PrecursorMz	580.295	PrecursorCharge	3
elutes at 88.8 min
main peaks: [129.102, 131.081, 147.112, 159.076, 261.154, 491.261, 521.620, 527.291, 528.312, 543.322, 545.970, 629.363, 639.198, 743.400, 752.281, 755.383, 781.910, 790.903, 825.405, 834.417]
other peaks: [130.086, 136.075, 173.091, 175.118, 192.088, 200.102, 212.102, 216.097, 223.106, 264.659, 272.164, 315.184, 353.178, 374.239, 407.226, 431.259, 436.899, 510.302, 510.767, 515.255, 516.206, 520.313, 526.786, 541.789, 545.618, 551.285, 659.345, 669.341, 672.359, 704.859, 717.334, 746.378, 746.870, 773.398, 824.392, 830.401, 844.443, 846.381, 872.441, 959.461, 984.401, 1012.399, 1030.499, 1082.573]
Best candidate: ASATAH[+57.0215]IGETNTPGLGGK [70%]
Fragment ions: 147.112 = y1 | 261.154 = y3 | 131.081 = y3^2 | 374.239 = y4 | 431.259 = y5 | 528.312 = y6 | 264.659 = y6^2 | 629.363 = y7 | 315.184 = y7^2 | 743.400 = y8 | 844.443 = y9 | 669.341 = y13^2 | 704.859 = y14^2 | 755.383 = y15^2 | 790.903 = y16^2 | 834.417 = y17^2 | 159.076 = b2 | 129.102 = y1-H2O | 130.086 = y1-NH3 | 746.378 = y15-H2O^2 | 746.870 = y15-NH3^2 | 825.405 = y17-H2O^2 | 212.102 = b3-H2O | 173.091 = int. AT | 216.097 = int. TN

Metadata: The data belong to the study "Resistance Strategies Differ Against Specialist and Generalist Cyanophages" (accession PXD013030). Recorded for this sample: organism: Synechococcus; treatment: cyanophage infection. Digestion of the proteins employed trypsin. The instrument was Q Exactive, and the fragmentation method was HCD.